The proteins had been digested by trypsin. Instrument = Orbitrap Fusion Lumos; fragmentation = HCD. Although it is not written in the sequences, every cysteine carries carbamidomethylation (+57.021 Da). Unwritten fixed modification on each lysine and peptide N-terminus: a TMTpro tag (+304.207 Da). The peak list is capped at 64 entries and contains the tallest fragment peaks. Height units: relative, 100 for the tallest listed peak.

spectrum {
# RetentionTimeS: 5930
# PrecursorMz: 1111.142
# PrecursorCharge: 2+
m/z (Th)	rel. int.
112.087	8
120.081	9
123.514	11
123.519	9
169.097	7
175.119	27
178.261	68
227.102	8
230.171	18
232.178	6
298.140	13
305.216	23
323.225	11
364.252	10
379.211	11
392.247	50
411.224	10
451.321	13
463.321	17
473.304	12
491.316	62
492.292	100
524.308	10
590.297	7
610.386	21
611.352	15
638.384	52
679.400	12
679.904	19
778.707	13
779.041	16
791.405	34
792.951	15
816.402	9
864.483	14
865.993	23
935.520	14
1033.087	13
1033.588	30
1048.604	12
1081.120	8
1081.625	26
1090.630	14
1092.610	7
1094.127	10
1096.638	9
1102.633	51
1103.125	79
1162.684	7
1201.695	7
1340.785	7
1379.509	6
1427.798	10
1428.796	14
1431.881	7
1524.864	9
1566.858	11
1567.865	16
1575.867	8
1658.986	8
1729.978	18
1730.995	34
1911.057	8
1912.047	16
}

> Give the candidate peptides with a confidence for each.
SVFPEAIIIRPSDIFGR
ID confidence: 99%
Competing matches: none in contention

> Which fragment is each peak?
{"imm R-NH3": 112.087, "imm F": 120.081, "y1": 175.119, "int PE": 227.102, "int PEA": 298.140, "intact tag": 305.216, "a1": 364.252, "y3": 379.211, "b1": 392.247, "int PEAI": 411.224, "a2": 463.321, "b2-H2O": 473.304, "b2": 491.316, "y4": 492.292, "int PEAII": 524.308, "y5-NH3": 590.297, "a3": 610.386, "b3": 638.384, "y12^2": 679.400, "y7": 791.405, "b5": 864.483, "y15^2": 865.993, "b6": 935.520, "b7": 1048.604, "precursor-NH3^2": 1102.633, "y12-NH3": 1340.785, "y14-NH3": 1566.858, "y14-NH3 iso1": 1567.865, "b13": 1729.978, "b13 iso1": 1730.995}

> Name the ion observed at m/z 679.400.
You are looking at y12^2 at m/z 679.400, which corresponds to the last 12 residues (AIIIRPSDIFGR), charge 2+.

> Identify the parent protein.
NADH dehydrogenase [ubiquinone] 1 alpha subcomplex subunit 9, mitochondrial (Ndufa9, Q9DC69), residues 193 to 209.

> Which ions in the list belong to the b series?
b1, b2, b3, b5, b6, b7 and b13.

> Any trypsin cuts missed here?
Count: 0.